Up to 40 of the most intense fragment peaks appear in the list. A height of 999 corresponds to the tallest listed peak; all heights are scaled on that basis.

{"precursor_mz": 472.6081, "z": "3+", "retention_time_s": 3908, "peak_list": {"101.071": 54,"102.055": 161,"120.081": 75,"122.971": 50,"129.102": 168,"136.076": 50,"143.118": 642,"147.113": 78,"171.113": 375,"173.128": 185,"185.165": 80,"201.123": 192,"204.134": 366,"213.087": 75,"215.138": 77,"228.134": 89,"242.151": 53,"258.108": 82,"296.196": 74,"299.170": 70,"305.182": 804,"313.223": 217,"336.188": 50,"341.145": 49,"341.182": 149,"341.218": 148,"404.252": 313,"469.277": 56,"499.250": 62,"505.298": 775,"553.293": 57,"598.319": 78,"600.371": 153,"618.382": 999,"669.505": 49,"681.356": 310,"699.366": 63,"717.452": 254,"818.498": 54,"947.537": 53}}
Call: VAGIQETVLTVTGK [firm, 99%]
PTMs: none
Elemental formula: C62H110N16O21
Mass error: -0.5 ppm
Cleavages seen: 12 of 13
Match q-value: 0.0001
Protein match: Supervillin (Svil, Q8K4L3)
Location: 1237-1250
Taxon: Mus musculus
Measured neutral mass: 1414.802 Da
Fragment assignments: 147.11 y1 | 204.13 y2 | 305.18 y3 | 404.25 y4 | 505.30 y5 | 618.38 y6 | 717.45 y7 | 818.50 y8 | 947.54 y9 | 171.11 b2 | 228.13 b3 | 341.22 b4 | 469.28 b5 | 598.32 b6 | 699.37 b7 | 129.10 y1-H2O | 600.37 y6-H2O | 681.36 b7-H2O | 143.12 a2 | 313.22 a4 | 173.13 int TV-CO | 201.12 int TV | 215.14 int LT | 242.15 int IQ | 258.11 int QE | 299.17 int GIQ | 101.07 immonium Q | 102.06 immonium E

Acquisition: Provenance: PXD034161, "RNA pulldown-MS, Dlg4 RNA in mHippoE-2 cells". The sample analysed here came from Mus musculus. Recorded for this sample: strain: mHippoE-2; material: hippocampal cell line lysate; extract: RNA pulldown, streptavidin-agarose, biotin elution. Peptides were generated by digestion with trypsin. Instrument of acquisition: Q Exactive HF.